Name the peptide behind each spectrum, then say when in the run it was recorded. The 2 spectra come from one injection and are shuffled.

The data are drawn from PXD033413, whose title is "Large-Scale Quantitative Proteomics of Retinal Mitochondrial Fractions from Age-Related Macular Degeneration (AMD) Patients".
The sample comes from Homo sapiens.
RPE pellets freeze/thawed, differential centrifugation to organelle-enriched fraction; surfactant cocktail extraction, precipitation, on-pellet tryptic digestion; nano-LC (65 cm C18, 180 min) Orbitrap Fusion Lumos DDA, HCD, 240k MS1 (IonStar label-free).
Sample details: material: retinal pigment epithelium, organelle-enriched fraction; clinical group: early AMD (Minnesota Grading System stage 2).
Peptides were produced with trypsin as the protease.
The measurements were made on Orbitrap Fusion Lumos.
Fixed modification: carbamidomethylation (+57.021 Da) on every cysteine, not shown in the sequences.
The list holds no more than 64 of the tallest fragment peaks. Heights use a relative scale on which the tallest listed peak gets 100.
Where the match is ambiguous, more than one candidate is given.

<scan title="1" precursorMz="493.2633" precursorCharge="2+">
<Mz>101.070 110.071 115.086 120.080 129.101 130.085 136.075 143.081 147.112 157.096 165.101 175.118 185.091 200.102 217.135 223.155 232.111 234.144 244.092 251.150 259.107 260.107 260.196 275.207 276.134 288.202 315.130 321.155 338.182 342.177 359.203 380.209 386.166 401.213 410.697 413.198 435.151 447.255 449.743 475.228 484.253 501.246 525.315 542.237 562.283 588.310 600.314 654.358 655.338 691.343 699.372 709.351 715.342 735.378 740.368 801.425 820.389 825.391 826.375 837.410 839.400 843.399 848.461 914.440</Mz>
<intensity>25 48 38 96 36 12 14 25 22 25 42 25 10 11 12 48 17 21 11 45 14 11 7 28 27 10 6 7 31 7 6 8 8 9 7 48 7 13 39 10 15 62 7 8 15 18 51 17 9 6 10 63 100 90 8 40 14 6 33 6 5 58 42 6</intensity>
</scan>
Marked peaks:
175.118: y1
359.203: y3
588.310: y5
735.378: y6
848.461: y7
251.150: b2
342.177: y3-NH3
380.209: b3-H2O
223.155: a2
484.253: p-H2O++
101.070: imm. Q
110.071: imm. H
120.080: imm. F
Best candidate: HLFTQPSR, 99%
Retention time: 26.2 min

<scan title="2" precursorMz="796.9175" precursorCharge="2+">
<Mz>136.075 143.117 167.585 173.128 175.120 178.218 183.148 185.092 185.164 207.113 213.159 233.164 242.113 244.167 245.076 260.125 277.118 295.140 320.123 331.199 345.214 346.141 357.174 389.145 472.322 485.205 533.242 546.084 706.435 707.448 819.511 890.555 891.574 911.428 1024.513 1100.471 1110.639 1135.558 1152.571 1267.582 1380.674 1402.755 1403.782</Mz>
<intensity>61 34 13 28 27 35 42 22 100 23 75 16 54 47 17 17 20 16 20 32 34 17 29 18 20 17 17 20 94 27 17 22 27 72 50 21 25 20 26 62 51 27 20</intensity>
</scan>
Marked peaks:
244.167: y2
331.199: y3
911.428: y8
1024.513: y9
1152.571: y10
1380.674: y12
213.159: b2
185.164: a2
Best candidate: LVIDQIDNGFFSPK, 99%
Retention time: 118.5 min